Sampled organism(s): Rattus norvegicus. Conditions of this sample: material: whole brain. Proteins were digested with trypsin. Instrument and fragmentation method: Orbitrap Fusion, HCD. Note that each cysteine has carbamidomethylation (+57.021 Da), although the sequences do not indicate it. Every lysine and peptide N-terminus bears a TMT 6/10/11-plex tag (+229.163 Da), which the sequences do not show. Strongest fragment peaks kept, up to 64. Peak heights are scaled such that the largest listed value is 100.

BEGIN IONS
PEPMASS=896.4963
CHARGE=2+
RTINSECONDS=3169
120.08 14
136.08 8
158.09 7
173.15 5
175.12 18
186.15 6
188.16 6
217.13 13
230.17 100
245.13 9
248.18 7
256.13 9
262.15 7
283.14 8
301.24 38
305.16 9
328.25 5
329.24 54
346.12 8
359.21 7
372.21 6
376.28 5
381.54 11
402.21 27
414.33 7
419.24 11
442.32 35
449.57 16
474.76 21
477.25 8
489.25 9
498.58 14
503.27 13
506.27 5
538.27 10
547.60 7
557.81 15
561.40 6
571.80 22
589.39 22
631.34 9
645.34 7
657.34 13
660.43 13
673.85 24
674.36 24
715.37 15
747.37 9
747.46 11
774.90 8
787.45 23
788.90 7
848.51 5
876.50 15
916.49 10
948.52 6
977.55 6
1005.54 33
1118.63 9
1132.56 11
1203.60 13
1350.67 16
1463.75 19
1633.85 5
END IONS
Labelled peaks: imm. F at 120.08, y1-17 at 158.09, y1 at 175.12, PF-28 internal at 217.13, cleaved tag at 230.17, PF internal at 245.13, PAS internal at 256.13, a1 at 301.24, y2-17 at 305.16, b1 at 329.24, SEE internal at 346.12, y3-17 at 402.21, a2 at 414.33, y3 at 419.24, b2 at 442.32, y4-17 at 489.25, y4 at 506.27, a3 at 561.40, b3 at 589.39, y6-17 at 657.34, b4 at 660.43, y6 at 674.36, b5 at 747.46, y7 at 787.45, a6 at 848.51, b6 at 876.50, y8 at 916.49, a7 at 977.55, b7 at 1005.54, b8 at 1118.63, y10 at 1132.56, y11 at 1203.60, y12 at 1350.67, y13 at 1463.75
Candidate sequences:
- VLFASEEIPASPFR: near certain
Modified residues: only the fixed ones; Elemental formula: C81[13C]4H131N18[15N]O23; Theoretical neutral mass: 1790.9770 Da; Precursor error: +0.6 ppm; Matched intensity: 68%; Bond coverage: 11 of 13; Protein match: Filamin B (Flnb, A0A0G2JXT8); Protein positions: 823-836; Taxon: Rattus norvegicus; Stretches of unproven order: P9-A10, P12-F13